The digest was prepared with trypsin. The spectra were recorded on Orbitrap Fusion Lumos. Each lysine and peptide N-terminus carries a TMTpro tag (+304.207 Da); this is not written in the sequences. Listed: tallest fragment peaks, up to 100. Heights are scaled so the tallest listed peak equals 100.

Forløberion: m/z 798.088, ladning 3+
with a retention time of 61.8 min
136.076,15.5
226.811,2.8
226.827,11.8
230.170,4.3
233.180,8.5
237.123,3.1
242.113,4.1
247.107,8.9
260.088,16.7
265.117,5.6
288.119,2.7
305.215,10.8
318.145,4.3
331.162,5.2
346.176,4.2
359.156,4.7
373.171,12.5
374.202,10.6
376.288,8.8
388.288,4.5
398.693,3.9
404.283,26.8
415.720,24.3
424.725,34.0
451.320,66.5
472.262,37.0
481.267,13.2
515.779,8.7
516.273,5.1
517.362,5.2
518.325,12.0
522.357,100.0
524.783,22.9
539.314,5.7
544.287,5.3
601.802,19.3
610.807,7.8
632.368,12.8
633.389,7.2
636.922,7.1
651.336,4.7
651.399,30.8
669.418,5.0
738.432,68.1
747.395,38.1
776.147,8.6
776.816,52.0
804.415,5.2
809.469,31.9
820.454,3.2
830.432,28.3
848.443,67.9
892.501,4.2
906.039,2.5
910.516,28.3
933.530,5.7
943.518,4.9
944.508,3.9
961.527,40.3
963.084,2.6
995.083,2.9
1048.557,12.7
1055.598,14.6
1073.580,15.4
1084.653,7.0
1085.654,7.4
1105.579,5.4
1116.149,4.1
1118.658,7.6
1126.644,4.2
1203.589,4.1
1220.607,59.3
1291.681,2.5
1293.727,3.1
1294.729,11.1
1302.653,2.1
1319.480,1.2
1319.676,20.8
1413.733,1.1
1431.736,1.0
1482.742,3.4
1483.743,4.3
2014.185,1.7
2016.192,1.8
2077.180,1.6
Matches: {"VNNDTLSGDVYTASEAK": "99%"}
Mods: only the fixed ones
Chemical formula: C90[13C]14H168N22[15N]4O37
Theoretical neutral mass: 2391.2415 Da
Intensity explained: 66%
Bonds covered: 16 of 16
Residues the ladder does not order: none
Peaks accounted for:
522.357: y2
738.432: y4
848.443: b5
451.320: y1
1220.607: b9
961.527: b6
747.395: b4
809.469: y5
651.399: y3
910.516: y6
830.432: b5-H2O
404.283: b1
1319.676: b10
260.088: int SGD
136.076: imm Y
1073.580: y7
632.368: b3
1048.557: b7
373.171: int LSGD
518.325: b2
305.215: whole tag
247.107: int YT-H2O
376.288: a1
633.389: y3-H2O
933.530: a6
265.117: int YT
1105.579: b8
943.518: b6-H2O
359.156: int SGDV
1483.743: b11 M+1
892.501: y6-H2O
1203.589: b9-NH3
944.508: b6-NH3
1482.742: b11
237.123: int YT-CO
288.119: int ASE
1291.681: a10
1302.653: b10-NH3
1431.736: y11